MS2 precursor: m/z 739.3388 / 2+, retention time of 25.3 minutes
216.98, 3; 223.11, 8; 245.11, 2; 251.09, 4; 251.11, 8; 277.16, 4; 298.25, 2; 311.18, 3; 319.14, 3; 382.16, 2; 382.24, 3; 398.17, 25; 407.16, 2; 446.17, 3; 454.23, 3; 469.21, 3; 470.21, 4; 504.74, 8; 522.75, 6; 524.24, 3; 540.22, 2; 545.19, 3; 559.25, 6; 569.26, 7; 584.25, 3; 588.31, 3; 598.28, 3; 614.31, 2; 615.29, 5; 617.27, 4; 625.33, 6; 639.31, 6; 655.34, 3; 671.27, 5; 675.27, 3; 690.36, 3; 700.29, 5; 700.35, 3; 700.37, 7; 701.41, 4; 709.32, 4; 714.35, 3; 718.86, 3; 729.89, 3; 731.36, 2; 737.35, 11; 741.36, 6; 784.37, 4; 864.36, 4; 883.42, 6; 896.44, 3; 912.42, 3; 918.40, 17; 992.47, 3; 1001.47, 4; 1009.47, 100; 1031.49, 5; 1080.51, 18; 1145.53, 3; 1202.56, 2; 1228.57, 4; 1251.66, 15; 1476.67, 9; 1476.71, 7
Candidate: SYFAPQLDDMYK
Confidence in the match: 99%
Modifications: none; Calculated mass: 1476.6595 Da; Mass error: +2.4 ppm; Backbone bonds with an ion: 6 of 11; Precursor neutral mass: 1476.663 Da; Stretches of unproven order: S1-Y2, D8-K12
Annotation:
216.98, 3 (none); 223.11, 8 (a2); 245.11, 2 (none); 251.09, 4 (none); 251.11, 8 (b2); 277.16, 4 (none); 298.25, 2 (none); 311.18, 3 (none); 319.14, 3 (none); 382.16, 2 (none); 382.24, 3 (none); 398.17, 25 (b3); 407.16, 2 (none); 446.17, 3 (none); 454.23, 3 (none); 469.21, 3 (b4); 470.21, 4 (none); 504.74, 8 (none); 522.75, 6 (none); 524.24, 3 (none); 540.22, 2 (none); 545.19, 3 (none); 559.25, 6 (none); 569.26, 7 (internal PQLDD); 584.25, 3 (none); 588.31, 3 (none); 598.28, 3 (none); 614.31, 2 (none); 615.29, 5 (none); 617.27, 4 (none); 625.33, 6 (none); 639.31, 6 (none); 655.34, 3 (none); 671.27, 5 (y5); 675.27, 3 (none); 690.36, 3 (none); 700.29, 5 (none); 700.35, 3 (none); 700.37, 7 (none); 701.41, 4 (none); 709.32, 4 (none); 714.35, 3 (none); 718.86, 3 (none); 729.89, 3 (none); 731.36, 2 (none); 737.35, 11 (none); 741.36, 6 (none); 784.37, 4 (y6); 864.36, 4 (none); 883.42, 6 (none); 896.44, 3 (none); 912.42, 3 (y7); 918.40, 17 (none); 992.47, 3 (none); 1001.47, 4 (none); 1009.47, 100 (y8); 1031.49, 5 (none); 1080.51, 18 (y9); 1145.53, 3 (none); 1202.56, 2 (none); 1228.57, 4 (none); 1251.66, 15 (none); 1476.67, 9 (none); 1476.71, 7 (none)

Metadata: Cleaved with trypsin. Measured on timsTOF Pro.